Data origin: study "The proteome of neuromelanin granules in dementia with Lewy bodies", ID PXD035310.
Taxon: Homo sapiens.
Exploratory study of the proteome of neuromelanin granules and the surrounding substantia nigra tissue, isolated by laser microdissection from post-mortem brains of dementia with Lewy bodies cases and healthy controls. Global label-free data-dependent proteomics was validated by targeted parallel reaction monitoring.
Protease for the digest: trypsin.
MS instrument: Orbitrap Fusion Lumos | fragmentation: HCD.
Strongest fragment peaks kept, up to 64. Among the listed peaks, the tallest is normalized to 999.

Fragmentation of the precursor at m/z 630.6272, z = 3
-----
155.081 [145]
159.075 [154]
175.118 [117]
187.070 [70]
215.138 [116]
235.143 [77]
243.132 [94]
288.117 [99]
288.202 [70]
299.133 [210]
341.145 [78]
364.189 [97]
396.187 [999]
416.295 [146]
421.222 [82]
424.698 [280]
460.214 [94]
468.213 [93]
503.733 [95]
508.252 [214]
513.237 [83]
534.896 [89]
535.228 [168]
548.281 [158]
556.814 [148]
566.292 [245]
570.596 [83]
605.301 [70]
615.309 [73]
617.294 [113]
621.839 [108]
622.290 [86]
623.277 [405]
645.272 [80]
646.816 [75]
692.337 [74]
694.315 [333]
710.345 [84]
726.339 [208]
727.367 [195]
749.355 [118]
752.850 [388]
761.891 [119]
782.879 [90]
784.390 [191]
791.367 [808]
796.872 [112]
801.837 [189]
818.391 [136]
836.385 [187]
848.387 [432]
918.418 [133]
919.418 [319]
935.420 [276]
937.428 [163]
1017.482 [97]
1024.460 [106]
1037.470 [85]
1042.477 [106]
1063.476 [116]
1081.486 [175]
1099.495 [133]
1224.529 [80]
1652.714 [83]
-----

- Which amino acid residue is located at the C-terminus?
  That is arginine (R).

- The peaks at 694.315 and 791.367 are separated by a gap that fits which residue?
  Observed difference: 97.052. Matching residue: proline (P). Residue mass: 97.053.

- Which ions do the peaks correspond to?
  396.187	b5
791.367	y7
848.387	y8
623.277	y5
694.315	y6
424.698	y8²⁺
935.420	y9
566.292	b7
508.252	y4
299.133	b4
727.367	y7-CH4SO
784.390	y8-CH4SO
836.385	b11-H2O
1081.486	b14-H2O
937.428	b12-H2O
548.281	b7-H2O
159.075	int(AD-CO)
155.081	int(GP)
1099.495	b14
749.355	b10-H2O
175.118	y1
1042.477	b13
1024.460	b13-H2O
468.213	y9²⁺
710.345	b9
421.222	y3
341.145	int(GPAD)
692.337	b9-H2O
187.070	int(AD)
605.301	b8-H2O

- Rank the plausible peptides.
  SGPGPGLGSGSTSGPADSVM[Oxidation]R [near certain, 99%]

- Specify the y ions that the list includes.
  y1, y3, y4, y5, y6, y7, y8 and y9.

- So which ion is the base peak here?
  The annotation at m/z 396.187 is b5, which stands for the first 5 residues (SGPGP), charge 1+.

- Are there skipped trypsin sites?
  None present.

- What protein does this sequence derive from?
  Microtubule-associated protein 6 (MAP6, Q96JE9), residues 102 to 122.